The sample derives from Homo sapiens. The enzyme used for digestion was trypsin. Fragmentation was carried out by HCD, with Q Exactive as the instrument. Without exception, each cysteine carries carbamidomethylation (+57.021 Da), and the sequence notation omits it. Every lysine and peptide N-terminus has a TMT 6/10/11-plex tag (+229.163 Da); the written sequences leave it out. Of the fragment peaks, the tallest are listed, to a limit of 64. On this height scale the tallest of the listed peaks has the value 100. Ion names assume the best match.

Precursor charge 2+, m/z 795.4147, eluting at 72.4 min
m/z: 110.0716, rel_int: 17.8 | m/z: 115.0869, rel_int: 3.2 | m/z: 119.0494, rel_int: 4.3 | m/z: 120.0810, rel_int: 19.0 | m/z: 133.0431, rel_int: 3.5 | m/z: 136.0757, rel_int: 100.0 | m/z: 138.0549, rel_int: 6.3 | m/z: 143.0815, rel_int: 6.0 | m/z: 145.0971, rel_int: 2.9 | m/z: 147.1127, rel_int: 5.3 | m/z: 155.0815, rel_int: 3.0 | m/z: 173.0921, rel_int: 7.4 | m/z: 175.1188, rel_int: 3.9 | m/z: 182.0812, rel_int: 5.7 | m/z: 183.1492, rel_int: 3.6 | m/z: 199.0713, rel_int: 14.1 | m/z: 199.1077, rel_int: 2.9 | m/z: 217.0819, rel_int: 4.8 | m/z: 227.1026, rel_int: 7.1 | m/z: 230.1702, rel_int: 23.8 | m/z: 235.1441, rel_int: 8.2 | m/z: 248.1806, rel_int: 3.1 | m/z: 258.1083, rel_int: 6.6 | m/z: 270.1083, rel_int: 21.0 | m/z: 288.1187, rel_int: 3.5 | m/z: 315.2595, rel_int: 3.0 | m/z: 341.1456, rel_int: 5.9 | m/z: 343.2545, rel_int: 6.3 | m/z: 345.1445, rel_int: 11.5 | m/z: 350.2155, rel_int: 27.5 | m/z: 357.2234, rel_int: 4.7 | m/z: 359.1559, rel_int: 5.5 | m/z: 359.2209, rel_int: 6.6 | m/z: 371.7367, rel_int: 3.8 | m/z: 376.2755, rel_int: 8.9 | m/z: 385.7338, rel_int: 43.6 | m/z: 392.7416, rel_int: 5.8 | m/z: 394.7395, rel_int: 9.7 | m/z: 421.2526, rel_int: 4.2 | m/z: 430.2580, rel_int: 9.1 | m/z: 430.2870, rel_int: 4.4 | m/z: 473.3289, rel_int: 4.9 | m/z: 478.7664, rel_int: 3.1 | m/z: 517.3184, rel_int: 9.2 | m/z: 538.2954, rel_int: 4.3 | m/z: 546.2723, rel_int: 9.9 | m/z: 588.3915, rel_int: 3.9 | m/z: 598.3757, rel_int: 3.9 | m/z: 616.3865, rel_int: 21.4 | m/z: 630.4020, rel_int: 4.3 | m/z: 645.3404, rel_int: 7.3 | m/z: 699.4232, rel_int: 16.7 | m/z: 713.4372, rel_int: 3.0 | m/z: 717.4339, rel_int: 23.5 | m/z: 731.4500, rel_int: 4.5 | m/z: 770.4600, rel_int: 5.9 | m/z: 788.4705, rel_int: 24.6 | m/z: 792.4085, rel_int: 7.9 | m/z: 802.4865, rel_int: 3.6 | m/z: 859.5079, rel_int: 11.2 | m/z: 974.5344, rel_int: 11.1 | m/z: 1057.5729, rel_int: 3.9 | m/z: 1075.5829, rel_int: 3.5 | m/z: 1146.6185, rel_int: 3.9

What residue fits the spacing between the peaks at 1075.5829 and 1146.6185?
The residue matching the gap of 71.0356 is alanine (A), residue mass 71.0371.

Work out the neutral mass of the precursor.
The neutral mass is 1588.815 Da, from (m/z − 1.00728) × 2.

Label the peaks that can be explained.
[(182.0812, "y1"), (345.1445, "y2"), (343.2545, "b1"), (430.2870, "b2"), (517.3184, "b3"), (616.3865, "b4"), (717.4339, "b5"), (788.4705, "b6"), (859.5079, "b7"), (974.5344, "b8"), (1075.5829, "b9"), (1146.6185, "b10"), (598.3757, "b4-H2O"), (699.4232, "b5-H2O"), (770.4600, "b6-H2O"), (1057.5729, "b9-H2O"), (315.2595, "a1"), (588.3915, "a4"), (115.0869, "int(AA-CO)"), (143.0815, "int(AA)"), (145.0971, "int(TA-CO)"), (155.0815, "int(TA-H2O)"), (173.0921, "int(TA)"), (199.0713, "int(DT-H2O)"), (217.0819, "int(DT)"), (258.1083, "int(AAD)"), (270.1083, "int(ADT-H2O)"), (288.1187, "int(ADT)"), (359.1559, "int(TAAD)"), (136.0757, "Imm-Y"), (230.1702, "intact tag")]

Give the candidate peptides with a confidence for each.
1) LSSVTAADTAVYY	very strong

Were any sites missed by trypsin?
None present.

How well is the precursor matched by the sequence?
By calculation the m/z is 795.4166, which means an error of -2.4 ppm.

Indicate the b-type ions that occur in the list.
b1, b2, b3, b4, b5, b6, b7, b8, b9 and b10.

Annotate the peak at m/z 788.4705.
The signal at m/z 788.4705 is annotated b6: the first 6 residues (LSSVTA), charge 1+.